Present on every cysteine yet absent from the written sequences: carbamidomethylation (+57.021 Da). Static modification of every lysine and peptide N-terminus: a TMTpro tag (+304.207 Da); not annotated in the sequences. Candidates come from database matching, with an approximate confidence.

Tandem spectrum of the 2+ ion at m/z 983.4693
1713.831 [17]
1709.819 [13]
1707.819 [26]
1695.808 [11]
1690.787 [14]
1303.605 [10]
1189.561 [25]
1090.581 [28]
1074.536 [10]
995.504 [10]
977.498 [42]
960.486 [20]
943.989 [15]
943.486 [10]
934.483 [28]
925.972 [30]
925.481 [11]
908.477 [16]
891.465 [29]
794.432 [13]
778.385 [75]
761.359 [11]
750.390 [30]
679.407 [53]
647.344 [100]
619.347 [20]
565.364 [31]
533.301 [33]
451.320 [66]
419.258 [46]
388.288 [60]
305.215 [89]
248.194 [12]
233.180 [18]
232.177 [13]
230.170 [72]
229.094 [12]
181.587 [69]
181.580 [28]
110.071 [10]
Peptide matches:
* NNNMIS[+79.9663]NDNNK: 99%
Formula: C64[13C]14H131N20[15N]4O30PS; Calculated mass: 1964.9272 Da; Error: -1.6 ppm; Intensity explained: 64%; Bond coverage: 10 of 10; Taxon: Plasmodium falciparum; Measured neutral mass: 1964.924 Da
Interpreted peaks:
229.094  int(NN)
305.215  cleaved tag
419.258  b1
451.320  y1
533.301  b2
565.364  y2
619.347  a3
647.344  b3
679.407  y3
750.390  a4
761.359  b4-NH3
778.385  b4
794.432  y4
891.465  b5
908.477  y5
934.483  p-H3PO4(2+)
960.486  b6-H3PO4
977.498  y6-H3PO4
1074.536  b7-H3PO4
1090.581  y7-H3PO4
1189.561  b8-H3PO4
1303.605  b9-H3PO4

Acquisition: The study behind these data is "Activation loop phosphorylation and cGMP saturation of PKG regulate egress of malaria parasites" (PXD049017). Source organism: Plasmodium falciparum 3D7. The sample: strain: 3D7; material: schizonts; treatment: compound 2 for 2 h then washout for 15 min; extract: phosphopeptides (SMOAC TiO2 and Fe-NTA), high pH reversed-phase fraction; tmt mix: PKG-GFP control, pkg T695A and pkg T695E lines (rapamycin treated), 3 biological x 2 technical replicates; fraction: 4. The digesting enzyme was trypsin. The peptide ions were fragmented by HCD; the mass spectrometer was Orbitrap Eclipse.